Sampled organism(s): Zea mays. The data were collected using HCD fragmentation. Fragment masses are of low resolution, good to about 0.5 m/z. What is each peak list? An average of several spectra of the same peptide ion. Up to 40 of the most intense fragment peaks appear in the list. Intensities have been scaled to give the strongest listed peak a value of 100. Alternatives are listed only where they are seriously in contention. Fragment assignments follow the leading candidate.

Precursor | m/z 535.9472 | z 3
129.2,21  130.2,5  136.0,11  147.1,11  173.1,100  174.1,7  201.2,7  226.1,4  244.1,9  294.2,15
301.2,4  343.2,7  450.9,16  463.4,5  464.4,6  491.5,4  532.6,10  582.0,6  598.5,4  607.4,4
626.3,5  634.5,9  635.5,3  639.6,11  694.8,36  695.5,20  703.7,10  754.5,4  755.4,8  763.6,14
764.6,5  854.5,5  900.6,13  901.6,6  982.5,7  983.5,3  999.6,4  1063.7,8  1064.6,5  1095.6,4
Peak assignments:
* 129.2 = y1-H2O
* 136.0 = Y immonium
* 147.1 = y1
* 173.1 = a2
* 201.2 = b2
* 294.2 = y2
* 450.9 = y8 2+
* 464.4 = y4
* 532.6 = y9 2+
* 582.0 = y10 2+
* 634.5 = y6
* 635.5 = y6 iso1
* 639.6 = y11 2+
* 694.8 = y12-H2O 2+ or y12-NH3 2+
* 703.7 = y12 2+
* 763.6 = y7
* 764.6 = y7 iso1
* 900.6 = y8
* 901.6 = y8 iso1
* 1063.7 = y9
* 1064.6 = y9 iso1
Peptide candidates:
#1 SIQDVYHEVAGLFK (0.99)
Elemental formula: C74H112N18O22 | Theoretical neutral mass: 1604.8199 Da | Explained intensity: 74% | Bonds covered: 10 of 13 | Order not fixed by the main ion series: S1-I2, V9-A10, G11-L12